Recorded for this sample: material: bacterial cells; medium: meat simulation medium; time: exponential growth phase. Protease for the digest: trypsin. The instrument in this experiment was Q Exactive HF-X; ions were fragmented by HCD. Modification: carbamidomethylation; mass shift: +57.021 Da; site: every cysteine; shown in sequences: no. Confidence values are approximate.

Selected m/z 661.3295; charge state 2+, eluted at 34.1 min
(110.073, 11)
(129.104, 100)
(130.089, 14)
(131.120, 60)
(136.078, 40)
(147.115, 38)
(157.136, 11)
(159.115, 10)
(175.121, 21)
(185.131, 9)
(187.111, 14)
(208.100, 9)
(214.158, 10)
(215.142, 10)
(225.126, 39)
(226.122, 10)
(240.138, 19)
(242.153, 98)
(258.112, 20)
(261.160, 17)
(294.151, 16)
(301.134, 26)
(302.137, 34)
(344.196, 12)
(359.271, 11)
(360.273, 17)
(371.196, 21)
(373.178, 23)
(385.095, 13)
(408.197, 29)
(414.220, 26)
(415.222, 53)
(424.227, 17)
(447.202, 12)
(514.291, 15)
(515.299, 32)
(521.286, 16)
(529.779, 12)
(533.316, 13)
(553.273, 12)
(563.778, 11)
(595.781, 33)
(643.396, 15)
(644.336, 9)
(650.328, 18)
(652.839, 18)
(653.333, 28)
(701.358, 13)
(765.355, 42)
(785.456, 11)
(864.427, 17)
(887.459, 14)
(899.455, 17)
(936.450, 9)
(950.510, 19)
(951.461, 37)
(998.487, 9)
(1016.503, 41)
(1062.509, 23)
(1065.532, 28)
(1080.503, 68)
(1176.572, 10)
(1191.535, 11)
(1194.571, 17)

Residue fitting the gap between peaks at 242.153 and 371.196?
The gap amounts to 129.043; the matching residue is glutamate (E) at residue mass 129.043.

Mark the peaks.
y1-H2O at 129.104, b2 at 242.153, y9 at 1080.503, y6 at 765.355, y9-CH4SO at 1016.503, b2-NH3 at 225.126, y1 at 147.115, y8 at 951.461, int. SVD at 302.137, y10-H2O++ at 595.781, y3 at 408.197, b3 at 371.196, y5 at 650.328, y7 at 864.427, y4 at 521.286, y2 at 294.151, y8-CH4SO at 887.459, y1-NH3 at 130.089, y6-CH4SO at 701.358, y3-CH4SO at 344.196, y10-NH3 at 1191.535, a2 at 214.158

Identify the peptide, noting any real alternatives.
IQESVDELNM[Oxidation]K (almost certain)

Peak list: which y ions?
y1, y2, y3, y4, y5, y6, y7, y8 and y9.

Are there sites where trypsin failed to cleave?
There are none.

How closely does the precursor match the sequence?
Theoretical m/z 661.3188; mass error +16.1 ppm.

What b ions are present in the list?
b2 and b3.